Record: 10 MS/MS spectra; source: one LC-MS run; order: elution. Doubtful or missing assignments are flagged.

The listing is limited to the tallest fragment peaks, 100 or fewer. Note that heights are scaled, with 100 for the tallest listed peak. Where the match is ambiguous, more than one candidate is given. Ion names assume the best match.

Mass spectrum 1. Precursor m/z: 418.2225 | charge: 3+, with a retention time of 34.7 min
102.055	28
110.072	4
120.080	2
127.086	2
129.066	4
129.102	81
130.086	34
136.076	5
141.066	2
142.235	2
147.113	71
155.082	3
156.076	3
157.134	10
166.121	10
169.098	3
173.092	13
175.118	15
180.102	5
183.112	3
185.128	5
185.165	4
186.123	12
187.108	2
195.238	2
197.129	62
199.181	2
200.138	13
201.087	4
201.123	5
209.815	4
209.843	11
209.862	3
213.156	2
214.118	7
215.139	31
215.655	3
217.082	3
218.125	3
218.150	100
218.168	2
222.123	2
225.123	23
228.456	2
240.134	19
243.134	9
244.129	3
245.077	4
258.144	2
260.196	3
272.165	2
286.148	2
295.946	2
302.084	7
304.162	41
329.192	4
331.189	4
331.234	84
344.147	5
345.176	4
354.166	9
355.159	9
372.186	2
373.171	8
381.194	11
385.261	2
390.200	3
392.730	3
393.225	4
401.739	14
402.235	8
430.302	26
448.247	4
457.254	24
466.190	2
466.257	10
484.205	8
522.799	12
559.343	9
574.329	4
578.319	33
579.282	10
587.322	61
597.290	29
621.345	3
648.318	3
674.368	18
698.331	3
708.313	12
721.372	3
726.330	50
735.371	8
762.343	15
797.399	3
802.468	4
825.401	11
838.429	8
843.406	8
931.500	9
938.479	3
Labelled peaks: no assignments
Assignment: none found

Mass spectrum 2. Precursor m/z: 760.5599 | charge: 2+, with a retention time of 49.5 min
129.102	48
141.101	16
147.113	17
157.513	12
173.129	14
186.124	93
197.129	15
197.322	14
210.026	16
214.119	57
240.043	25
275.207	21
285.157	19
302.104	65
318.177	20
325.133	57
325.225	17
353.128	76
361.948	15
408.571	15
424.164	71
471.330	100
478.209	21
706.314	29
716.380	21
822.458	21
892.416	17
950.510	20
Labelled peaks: no assignments
Assignment: no peptide assigned

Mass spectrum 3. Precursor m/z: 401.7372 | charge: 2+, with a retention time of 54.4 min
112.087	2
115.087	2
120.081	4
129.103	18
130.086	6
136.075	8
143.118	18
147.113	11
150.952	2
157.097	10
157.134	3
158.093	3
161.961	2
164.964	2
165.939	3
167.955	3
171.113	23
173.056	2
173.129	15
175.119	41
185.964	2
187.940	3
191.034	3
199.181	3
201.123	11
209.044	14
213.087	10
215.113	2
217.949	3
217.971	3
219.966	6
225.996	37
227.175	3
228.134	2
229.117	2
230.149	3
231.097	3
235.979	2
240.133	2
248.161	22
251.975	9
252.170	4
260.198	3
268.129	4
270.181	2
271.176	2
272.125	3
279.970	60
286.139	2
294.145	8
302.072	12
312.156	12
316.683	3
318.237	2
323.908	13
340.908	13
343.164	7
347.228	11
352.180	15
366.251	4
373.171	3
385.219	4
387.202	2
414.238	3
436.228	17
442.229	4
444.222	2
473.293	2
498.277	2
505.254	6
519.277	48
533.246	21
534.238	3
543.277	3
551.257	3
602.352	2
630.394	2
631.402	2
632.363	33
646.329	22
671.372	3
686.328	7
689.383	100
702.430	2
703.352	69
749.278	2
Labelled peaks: 147.113: y1 +K | 248.161: y2 +T | 347.228: y3 +V | 519.277: y5 +GD | 632.363: y6 +I | 316.683: y6²⁺ | 689.383: y7 +G | 171.113: b2 +LG | 129.103: y1-H2O | 130.086: y1-NH3 | 230.149: y2-H2O | 671.372: y7-H2O | 143.118: a2 | 228.134: int(GIG) | 272.125: int(GDV) | 286.139: int(IGD) | 343.164: int(GIGD) | 373.171: int(GDVT)
Assignment: LGIGDVTK (0.90)

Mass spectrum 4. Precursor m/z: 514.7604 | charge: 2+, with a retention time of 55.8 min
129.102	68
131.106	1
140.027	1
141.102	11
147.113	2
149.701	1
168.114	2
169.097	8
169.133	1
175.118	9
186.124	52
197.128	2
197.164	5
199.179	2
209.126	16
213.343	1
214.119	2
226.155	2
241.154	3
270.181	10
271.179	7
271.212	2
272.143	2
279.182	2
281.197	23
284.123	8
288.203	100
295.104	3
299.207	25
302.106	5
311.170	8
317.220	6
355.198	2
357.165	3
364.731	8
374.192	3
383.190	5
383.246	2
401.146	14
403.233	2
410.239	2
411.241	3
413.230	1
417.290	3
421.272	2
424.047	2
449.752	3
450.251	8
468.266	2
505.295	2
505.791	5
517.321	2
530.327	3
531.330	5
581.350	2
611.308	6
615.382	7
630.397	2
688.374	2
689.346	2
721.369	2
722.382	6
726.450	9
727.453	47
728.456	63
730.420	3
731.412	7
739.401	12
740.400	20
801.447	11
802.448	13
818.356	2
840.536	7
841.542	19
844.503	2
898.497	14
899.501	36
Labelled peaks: no assignments
Assignment: unidentified
Seems to contain ions of: KPADVLDIR (2+), giving 175.118: y1 | 226.155: b2 | 288.203: y2 | 403.233: y3 | 615.382: y5 | 739.401: b7 | 801.447: y7 | 898.497: y8

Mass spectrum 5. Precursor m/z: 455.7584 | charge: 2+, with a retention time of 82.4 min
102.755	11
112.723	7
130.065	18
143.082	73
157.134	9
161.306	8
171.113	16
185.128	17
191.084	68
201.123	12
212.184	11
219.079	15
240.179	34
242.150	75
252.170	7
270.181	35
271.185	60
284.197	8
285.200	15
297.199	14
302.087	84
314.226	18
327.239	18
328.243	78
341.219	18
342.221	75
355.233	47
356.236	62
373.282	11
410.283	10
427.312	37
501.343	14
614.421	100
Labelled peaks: no assignments
Assignment: unassigned

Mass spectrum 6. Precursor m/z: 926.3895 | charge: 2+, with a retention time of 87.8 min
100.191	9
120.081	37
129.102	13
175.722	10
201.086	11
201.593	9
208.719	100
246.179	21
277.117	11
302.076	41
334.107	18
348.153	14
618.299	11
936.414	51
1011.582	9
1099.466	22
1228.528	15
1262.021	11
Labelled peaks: 936.414: y8 | 1099.466: y9 +Y | 1228.528: y10 +E | 201.086: b2 +EA | 348.153: b3 +F | 120.081: imm(F)
Assignment: EAFFEEYGFNEENAR (0.90)

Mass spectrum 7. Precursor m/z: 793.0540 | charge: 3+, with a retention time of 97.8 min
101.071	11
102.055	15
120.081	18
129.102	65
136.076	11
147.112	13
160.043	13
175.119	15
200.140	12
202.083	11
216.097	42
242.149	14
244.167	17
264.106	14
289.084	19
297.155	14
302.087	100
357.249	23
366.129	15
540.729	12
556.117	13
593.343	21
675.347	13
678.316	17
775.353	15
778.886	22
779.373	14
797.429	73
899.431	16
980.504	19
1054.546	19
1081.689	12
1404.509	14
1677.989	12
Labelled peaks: no assignments
Assignment: no reliable match

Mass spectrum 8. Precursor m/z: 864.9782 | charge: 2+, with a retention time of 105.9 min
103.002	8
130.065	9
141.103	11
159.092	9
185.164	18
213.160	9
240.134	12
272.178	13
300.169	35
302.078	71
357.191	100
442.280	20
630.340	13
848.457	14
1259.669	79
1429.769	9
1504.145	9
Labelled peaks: 848.457: y7 | 1259.669: y11 | 630.340: y11²⁺ | 1429.769: y13 +GL | 300.169: b2 +LW | 357.191: b3 +G | 272.178: a2 | 159.092: imm(W)
Assignment: LWGLPSQVFAQVQQK (0.85) / none of these (0.15)

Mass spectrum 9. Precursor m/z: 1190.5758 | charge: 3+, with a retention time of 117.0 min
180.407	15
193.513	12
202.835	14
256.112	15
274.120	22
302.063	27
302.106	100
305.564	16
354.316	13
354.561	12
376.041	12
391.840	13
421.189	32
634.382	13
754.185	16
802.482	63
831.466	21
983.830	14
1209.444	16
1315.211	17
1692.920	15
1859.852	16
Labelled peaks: no assignments
Assignment: unknown

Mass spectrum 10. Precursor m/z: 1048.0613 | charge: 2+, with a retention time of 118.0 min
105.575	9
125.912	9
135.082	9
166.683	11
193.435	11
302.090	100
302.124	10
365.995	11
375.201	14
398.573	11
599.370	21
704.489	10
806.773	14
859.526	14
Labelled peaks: 599.370: y5 | 859.526: y7 +FL | 375.201: b3 +NLF
Assignment: NLFIM[Oxidation]ESQSAVFLPIIEK (0.60) / none of these (0.40)

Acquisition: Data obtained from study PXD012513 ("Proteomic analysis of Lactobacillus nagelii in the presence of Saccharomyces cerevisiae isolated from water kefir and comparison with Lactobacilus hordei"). Experimental condition: organism: Liquorilactobacillus hordei; strain: TMW 1.1822; material: whole culture cells; treatment: none (single culture); time: 10 hour; medium: water kefir medium. Protease used: trypsin. Fragmentation by HCD; spectra measured on Q Exactive HF.